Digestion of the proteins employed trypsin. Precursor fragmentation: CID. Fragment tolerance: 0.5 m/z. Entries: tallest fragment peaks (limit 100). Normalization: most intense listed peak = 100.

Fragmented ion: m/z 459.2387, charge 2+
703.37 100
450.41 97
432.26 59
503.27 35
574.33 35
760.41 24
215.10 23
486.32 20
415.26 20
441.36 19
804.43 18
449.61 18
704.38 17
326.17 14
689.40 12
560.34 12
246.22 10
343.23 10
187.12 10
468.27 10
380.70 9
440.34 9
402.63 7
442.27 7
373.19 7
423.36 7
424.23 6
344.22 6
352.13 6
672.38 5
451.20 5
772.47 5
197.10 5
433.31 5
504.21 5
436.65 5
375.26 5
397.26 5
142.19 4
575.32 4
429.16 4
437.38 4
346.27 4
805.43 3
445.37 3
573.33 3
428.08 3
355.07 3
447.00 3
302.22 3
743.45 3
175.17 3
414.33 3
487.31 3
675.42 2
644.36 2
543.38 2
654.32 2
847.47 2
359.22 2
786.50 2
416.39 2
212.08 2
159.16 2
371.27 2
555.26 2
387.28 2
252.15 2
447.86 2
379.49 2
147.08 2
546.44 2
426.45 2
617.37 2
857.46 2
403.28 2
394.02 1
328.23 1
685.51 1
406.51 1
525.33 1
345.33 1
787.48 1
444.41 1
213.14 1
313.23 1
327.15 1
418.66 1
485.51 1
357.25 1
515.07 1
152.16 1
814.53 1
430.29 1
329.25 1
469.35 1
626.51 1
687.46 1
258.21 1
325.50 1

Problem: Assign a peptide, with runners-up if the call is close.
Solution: ITEAAGEAR - 0.99

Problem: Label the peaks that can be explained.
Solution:
y1+: 175.17
a2+: 187.12
b2-H2O+: 197.10
b2+: 215.10
y2+: 246.22
b3-H2O+: 326.17
y7-H2O++: 343.23
b3+: 344.22
y3+: 375.26
b4-H2O+: 397.26
y4-H2O+: 414.33
b4+: 415.26
b4+ iso1: 416.39
y4+: 432.26
y4+ iso1: 433.31
p-H2O++: 450.41
b5-H2O+: 468.27
b5-H2O+ iso1: 469.35
b5+: 486.32
b5+ iso1: 487.31
y5+: 503.27
y5+ iso1: 504.21
b6+: 543.38
y6+: 574.33
y6+ iso1: 575.32
a7+: 644.36
b7-H2O+: 654.32
b7+: 672.38
y7+: 703.37
y7+ iso1: 704.38
b8+: 743.45
y8-H2O+: 786.50
y8-H2O+ iso1: 787.48
y8+: 804.43
y8+ iso1: 805.43

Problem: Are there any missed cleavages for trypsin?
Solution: No site was missed.

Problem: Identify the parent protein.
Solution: DNA repair protein RecN (SAMN02745229_03339, A0A1M6CGG8, Butyrivibrio fibrisolvens), residues 225 to 233.